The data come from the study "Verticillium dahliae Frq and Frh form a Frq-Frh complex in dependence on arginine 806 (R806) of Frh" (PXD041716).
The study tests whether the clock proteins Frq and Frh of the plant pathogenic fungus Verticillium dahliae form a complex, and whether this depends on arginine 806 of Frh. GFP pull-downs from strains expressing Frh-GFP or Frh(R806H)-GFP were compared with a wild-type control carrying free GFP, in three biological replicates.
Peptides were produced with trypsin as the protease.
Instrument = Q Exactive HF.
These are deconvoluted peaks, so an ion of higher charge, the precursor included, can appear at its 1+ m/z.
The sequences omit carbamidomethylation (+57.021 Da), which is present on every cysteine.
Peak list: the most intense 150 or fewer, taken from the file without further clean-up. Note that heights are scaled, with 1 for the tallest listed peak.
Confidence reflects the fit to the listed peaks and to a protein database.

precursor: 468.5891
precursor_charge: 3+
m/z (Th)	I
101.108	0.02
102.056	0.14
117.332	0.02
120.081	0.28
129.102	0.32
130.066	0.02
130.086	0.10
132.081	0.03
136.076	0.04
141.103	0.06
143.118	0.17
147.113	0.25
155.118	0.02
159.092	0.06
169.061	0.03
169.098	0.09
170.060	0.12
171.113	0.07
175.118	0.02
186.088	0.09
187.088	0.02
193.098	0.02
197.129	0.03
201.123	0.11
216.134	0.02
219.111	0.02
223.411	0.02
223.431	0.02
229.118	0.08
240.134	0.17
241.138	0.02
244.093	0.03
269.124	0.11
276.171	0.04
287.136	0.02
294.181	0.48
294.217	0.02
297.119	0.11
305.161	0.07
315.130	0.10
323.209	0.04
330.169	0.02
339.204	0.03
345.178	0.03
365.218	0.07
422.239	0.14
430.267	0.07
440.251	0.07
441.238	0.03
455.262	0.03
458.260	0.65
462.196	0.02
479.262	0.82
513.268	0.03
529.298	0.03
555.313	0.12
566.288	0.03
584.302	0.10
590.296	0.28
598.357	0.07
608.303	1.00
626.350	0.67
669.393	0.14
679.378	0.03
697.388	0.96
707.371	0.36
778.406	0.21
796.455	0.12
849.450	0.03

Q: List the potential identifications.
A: KSEIPAAVEGGAFK (prob. 99%)

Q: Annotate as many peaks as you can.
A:
608.303 y6
697.388 b7
479.262 y5
626.350 b6
458.260 b4
294.181 y2
707.371 y7
129.102 y1-H2O
120.081 imm F
590.296 y6-H2O
147.113 y1
778.406 y8
143.118 int AV-CO
240.134 y5(2+)
422.239 y4
669.393 a7
102.056 imm E
796.455 b8
555.313 b5
201.123 int VE-CO
315.130 int EGGA
130.086 y1-NH3
186.088 int GGA
169.098 int PA
229.118 int VE
430.267 a4
365.218 y3
171.113 int AV
440.251 b4-H2O
598.357 a6
141.103 int PA-CO
276.171 y2-H2O
244.093 int EGG
441.238 b4-NH3
679.378 b7-H2O
339.204 int PAAV
345.178 b3
849.450 y9
216.134 b2
219.111 int AF
101.108 a1

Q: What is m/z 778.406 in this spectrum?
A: The ion y8 gives the peak at m/z 778.406; it corresponds to the last 8 residues (AVEGGAFK), charge 1+.